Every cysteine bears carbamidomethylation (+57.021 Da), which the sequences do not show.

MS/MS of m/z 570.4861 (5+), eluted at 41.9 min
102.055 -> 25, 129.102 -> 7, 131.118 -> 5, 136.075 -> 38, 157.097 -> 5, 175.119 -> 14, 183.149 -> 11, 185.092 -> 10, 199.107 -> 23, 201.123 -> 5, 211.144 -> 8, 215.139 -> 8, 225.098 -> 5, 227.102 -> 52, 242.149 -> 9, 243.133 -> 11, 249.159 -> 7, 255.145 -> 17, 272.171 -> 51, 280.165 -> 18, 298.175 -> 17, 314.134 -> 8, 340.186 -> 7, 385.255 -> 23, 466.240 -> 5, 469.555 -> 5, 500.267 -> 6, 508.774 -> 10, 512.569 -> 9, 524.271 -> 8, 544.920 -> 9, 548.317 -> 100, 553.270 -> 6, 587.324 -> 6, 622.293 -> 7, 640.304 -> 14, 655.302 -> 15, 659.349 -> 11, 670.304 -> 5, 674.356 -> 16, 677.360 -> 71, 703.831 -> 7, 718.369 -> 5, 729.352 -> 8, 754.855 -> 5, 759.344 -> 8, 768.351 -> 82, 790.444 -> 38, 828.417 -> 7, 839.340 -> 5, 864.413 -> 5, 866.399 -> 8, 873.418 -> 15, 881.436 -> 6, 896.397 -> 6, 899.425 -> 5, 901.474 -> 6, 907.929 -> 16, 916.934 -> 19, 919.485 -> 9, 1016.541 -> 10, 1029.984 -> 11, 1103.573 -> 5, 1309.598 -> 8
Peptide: LQSHSSPEGKEEPEPLSPELEYIPR
Estimated confidence: near certain
Molecular formula: C125H194N32O44
Precursor mass error: +0.5 ppm
Explained intensity: 90%
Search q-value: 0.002
Measured neutral mass: 2847.394 Da
Peptide ends: one end was not made by the enzyme
Residues whose order the peaks leave open: L1-Q2, S3-H4, P7-E8, G9-E12
Peak identities:
* 175.119 = y1
* 272.171 = y2
* 385.255 = y3
* 548.317 = y4
* 677.360 = y5
* 790.444 = y6
* 919.485 = y7
* 1016.541 = y8
* 508.774 = y8++
* 1103.573 = y9
* 242.149 = b2
* 466.240 = b4
* 553.270 = b5
* 640.304 = b6
* 866.399 = b8
* 1309.598 = b12
* 655.302 = b12++
* 703.831 = b13++
* 469.555 = b13+++
* 768.351 = b14++
* 512.569 = b14+++
* 544.920 = b15+++
* 873.418 = b16++
* 916.934 = b17++
* 1029.984 = b19++
* 255.145 = y2-NH3
* 659.349 = y5-H2O
* 901.474 = y7-H2O
* 622.293 = b6-H2O
* 759.344 = b14-H2O++
* 864.413 = b16-H2O++
* 907.929 = b17-H2O++
* 157.097 = internal SP-CO
* 183.149 = internal PL-CO
* 185.092 = internal SP
* 199.107 = internal PE-CO
* 201.123 = internal LS
* 211.144 = internal PL
* 215.139 = internal EL-CO
* 225.098 = internal SH
* 227.102 = internal PE
* 243.133 = internal EL
* 280.165 = internal PLS-H2O
* 298.175 = internal PLS
* 314.134 = internal SPE
* 340.186 = internal EPL
* 524.271 = internal PEPLS
* 670.304 = internal PEGKEE
* 102.055 = Imm-E
* 136.075 = Imm-Y

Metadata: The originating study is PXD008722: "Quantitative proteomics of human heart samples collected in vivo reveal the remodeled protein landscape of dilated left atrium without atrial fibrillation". The sample is from Homo sapiens. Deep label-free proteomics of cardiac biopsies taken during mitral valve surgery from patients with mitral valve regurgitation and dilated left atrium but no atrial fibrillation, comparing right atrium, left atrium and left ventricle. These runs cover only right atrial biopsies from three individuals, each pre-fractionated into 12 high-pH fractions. Recorded for this sample: material: right atrium biopsy; clinical group: mitral valve regurgitation; fraction: 11. Proteolytic enzyme: trypsin. The peptide ions were fragmented by HCD; the mass spectrometer was Q Exactive.